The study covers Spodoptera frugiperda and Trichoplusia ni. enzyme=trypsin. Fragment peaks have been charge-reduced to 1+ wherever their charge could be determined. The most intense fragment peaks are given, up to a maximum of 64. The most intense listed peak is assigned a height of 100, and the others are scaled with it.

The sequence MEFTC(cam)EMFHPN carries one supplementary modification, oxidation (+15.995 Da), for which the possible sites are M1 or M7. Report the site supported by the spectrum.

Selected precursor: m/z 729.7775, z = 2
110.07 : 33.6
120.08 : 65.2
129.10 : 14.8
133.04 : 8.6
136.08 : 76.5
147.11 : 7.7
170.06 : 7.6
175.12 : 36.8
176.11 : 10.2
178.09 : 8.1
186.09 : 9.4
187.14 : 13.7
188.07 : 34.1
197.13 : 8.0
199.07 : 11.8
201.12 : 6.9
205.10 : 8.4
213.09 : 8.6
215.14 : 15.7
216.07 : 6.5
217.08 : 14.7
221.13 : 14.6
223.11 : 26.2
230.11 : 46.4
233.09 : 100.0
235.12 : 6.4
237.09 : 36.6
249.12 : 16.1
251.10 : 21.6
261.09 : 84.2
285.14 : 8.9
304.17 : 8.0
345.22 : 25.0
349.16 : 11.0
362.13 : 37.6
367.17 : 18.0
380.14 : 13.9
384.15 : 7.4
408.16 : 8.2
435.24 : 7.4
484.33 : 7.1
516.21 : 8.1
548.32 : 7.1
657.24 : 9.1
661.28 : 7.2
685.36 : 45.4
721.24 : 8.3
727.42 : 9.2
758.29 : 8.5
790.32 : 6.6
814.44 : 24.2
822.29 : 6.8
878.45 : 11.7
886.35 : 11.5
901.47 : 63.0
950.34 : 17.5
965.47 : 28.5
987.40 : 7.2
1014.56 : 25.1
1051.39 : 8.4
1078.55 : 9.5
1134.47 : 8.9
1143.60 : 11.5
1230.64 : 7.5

b2 at 261.09, y7 at 950.34 and y8 at 1051.39 will fit M7 but will not fit M1. The modification is placed on M7, which gives MEFTC(cam)EM(ox)FHPN.

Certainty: 99%
Peak labels: {"y2": 230.11, "y3": 367.17, "y5": 661.28, "y6": 790.32, "y7": 950.34, "y8": 1051.39, "b2": 261.09, "b3": 408.16, "y2-17": 213.09, "y3-18": 349.16, "y7-64": 886.35, "y8-64": 987.40, "y9-64": 1134.47, "a2": 233.09, "Imm-H": 110.07, "Imm-F": 120.08, "Imm-C(cam)": 133.04}